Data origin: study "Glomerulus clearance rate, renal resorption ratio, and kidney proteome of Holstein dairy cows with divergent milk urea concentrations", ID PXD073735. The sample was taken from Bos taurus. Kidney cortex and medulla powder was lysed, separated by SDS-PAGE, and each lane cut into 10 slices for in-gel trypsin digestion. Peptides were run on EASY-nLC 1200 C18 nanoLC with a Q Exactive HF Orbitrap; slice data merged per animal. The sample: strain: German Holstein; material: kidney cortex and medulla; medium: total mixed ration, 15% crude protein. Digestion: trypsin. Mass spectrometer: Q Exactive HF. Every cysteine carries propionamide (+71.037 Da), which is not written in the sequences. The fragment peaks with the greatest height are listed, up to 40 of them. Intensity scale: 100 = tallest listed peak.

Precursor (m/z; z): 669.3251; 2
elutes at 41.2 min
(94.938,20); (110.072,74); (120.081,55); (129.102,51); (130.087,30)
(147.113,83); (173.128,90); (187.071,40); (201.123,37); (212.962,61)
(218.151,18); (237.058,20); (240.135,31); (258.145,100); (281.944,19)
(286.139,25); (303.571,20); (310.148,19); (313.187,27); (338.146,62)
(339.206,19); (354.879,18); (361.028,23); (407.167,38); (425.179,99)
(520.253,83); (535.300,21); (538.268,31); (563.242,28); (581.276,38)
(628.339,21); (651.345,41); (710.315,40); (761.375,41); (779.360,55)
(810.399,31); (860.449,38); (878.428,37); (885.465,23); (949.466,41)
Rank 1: SLGMAVEDM(ox)VAAK [0.99]
Elemental formula: C55H96N14O20S2 | Theoretical neutral mass: 1336.6367 Da | Mass error: -0.8 ppm | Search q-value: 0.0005 | From protein: Ketimine reductase mu-crystallin (CRYM, Q2KHX6) | Position in protein: 292-304 | Organism: Bos taurus | Neutral mass: 1336.636 Da | Stretches of unproven order: S1-L2, E7-A11
Fragment ions:
  147.113 y1
  218.151 y2
  779.360 y7
  878.428 y8
  949.466 y9
  201.123 b2
  258.145 b3
  129.102 y1-H2O
  130.087 y1-NH3
  885.465 y9-CH4SO
  240.135 b3-H2O
  173.128 a2